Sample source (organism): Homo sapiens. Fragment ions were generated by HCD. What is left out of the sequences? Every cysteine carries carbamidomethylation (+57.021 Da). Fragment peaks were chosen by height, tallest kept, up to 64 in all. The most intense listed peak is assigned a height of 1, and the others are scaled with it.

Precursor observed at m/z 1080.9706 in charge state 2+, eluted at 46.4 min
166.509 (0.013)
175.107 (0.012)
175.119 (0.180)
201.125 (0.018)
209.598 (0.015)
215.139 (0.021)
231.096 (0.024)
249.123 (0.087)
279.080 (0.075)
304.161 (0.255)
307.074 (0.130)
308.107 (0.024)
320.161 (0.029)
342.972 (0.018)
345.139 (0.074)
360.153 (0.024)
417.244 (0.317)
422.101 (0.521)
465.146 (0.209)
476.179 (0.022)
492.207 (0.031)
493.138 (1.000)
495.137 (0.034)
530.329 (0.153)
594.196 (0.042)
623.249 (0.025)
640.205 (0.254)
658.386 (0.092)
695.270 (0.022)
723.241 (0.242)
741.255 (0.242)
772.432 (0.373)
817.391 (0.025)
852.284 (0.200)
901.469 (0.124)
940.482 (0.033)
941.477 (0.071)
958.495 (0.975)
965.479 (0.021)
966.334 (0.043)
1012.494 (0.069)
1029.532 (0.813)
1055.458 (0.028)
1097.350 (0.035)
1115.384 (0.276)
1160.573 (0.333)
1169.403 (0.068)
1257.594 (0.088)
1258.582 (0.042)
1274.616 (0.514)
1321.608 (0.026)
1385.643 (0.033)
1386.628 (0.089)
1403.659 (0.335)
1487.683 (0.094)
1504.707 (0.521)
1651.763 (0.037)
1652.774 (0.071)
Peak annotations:
y1+ +R 175.119
y2+ +E 304.161
y3+ +L 417.244
y4+ +L 530.329
y5+ +Q 658.386
y6+ +N 772.432
y7+ +E 901.469
y8+ +G 958.495
y9+ +A 1029.532
y10+ +M 1160.573
y11+ +N 1274.616
y12+ +E 1403.659
y13+ +T 1504.707
y14+ +F 1651.763
y8-H2O+ 940.482
y8-NH3+ 941.477
y11-NH3+ 1257.594
y12-H2O+ 1385.643
y12-NH3+ 1386.628
y13-NH3+ 1487.683
y14-H2O++ 817.391
b9-NH3+ 1115.384
internal TE 231.096
internal FT 249.123
internal AFT 320.161
internal TEN 345.139
internal TENM 476.179
internal FTEN 492.207
y14+ M+1 1652.774
Candidate: CYDAFTENMAGENQLLER
ID confidence: firm
Calculated monoisotopic mass: 2159.9252 Da | Mass error: +0.7 ppm | Protein: DNA-dependent protein kinase catalytic subunit (PRKDC, P78527) | Observed mass: 2159.927 Da | Order not shown by the fragments: C1-A4